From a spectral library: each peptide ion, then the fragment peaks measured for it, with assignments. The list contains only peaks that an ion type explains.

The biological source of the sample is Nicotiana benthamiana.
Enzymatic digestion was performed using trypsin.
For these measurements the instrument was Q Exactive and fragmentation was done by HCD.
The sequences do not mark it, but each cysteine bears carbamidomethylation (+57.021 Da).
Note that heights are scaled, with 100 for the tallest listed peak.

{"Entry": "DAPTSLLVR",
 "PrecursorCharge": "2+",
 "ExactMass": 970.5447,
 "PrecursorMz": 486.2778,
 "ms2": [[157.108,5,"y1-H2O"],[158.092,7,"y1-NH3"],[159.076,40,"a2"],[171.113,30,"int(PT-CO)"],[175.119,47,"y1"],[181.098,7,"int(PT-H2O)"],[187.071,13,"b2"],[199.108,24,"int(PT)"],[257.160,4,"y2-NH3"],[274.187,9,"y2"],[384.244,4,"y7-H2O^2+"],[387.271,15,"y3"],[393.247,68,"y7^2+"],[500.355,18,"y4"],[587.387,90,"y5"],[670.430,5,"y6-H2O"],[688.435,100,"y6"],[767.480,7,"y7-H2O"],[785.487,61,"y7"]]}
P(correct): 0.99

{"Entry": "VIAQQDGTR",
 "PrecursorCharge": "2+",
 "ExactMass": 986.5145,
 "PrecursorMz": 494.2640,
 "ms2": [[175.119,13,"y1"],[185.165,59,"a2"],[213.159,24,"b2"],[333.188,17,"y3"],[448.211,8,"y4"],[576.272,23,"y5"],[687.310,6,"y6-NH3"],[704.333,17,"y6"],[758.346,5,"y7-NH3"],[775.369,100,"y7"],[888.451,9,"y8"]]}
P(correct): 0.99

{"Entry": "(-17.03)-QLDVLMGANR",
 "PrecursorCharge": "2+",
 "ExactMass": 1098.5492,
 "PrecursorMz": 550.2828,
 "ms2": [[175.119,28,"y1"],[197.127,14,"a2"],[225.122,11,"b2"],[272.133,10,"y2-NH3"],[312.155,17,"a3"],[340.150,30,"b3"],[411.221,54,"a4"],[417.219,78,"y4"],[439.216,44,"b4"],[548.260,100,"y5"],[661.344,85,"y6"]]}
P(correct): 0.99

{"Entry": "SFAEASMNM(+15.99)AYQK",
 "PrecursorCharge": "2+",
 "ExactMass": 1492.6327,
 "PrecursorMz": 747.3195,
 "ms2": [[207.113,100,"a2"],[235.108,71,"b2"],[257.161,6,"y2-H2O"],[258.144,24,"y2-NH3"],[272.125,11,"int(AEA)"],[306.145,30,"b3"],[417.176,7,"b4-H2O"],[435.188,9,"b4"],[438.235,13,"y3"],[509.273,12,"y4"],[706.352,14,"y6-CH4SO"],[770.349,23,"y6"],[901.395,14,"y7"],[924.428,24,"y8-CH4SO"],[988.423,35,"y8"],[1059.457,39,"y9"],[1124.500,13,"y10-CH4SO"],[1188.513,17,"y10"],[1195.543,14,"y11-CH4SO"],[1259.541,21,"y11"]]}
P(correct): 0.85